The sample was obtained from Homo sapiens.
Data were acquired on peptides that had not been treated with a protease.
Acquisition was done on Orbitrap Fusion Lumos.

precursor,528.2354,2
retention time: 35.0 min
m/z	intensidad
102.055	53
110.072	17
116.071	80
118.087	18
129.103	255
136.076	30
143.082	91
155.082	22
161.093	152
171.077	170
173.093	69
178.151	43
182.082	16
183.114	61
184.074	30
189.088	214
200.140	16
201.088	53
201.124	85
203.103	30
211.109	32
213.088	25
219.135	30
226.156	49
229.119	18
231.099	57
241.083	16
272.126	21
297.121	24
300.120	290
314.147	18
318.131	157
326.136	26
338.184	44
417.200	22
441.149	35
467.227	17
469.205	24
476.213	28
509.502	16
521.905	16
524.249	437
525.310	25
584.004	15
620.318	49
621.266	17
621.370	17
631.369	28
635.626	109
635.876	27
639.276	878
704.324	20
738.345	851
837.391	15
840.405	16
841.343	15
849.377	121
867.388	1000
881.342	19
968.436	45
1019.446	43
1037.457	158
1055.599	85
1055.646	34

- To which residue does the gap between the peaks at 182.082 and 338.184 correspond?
  Delta = 156.102; match: arginine (R) (residue mass 156.101).

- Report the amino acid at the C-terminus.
  Tyrosine, symbol Y.

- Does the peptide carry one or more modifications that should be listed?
  No.

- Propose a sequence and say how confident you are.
  STEVDGERY [0.99]

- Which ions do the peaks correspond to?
  182.082 (y1); 338.184 (y2); 467.227 (y3); 524.249 (y4); 639.276 (y5); 738.345 (y6); 867.388 (y7); 968.436 (y8); 189.088 (b2); 318.131 (b3); 417.200 (b4); 621.266 (y5-H2O); 849.377 (y7-H2O); 476.213 (y8-NH3^2+); 171.077 (b2-H2O); 300.120 (b3-H2O); 161.093 (a2); 201.124 (internal EV-CO); 203.103 (internal TE-CO); 211.109 (internal EV-H2O); 213.088 (internal TE-H2O); 229.119 (internal EV); 231.099 (internal TE); 272.126 (internal VDG); 102.055 (E immonium); 136.076 (Y immonium)

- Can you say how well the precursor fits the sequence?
  Against the calculated m/z of 528.2356, the error is -0.4 ppm.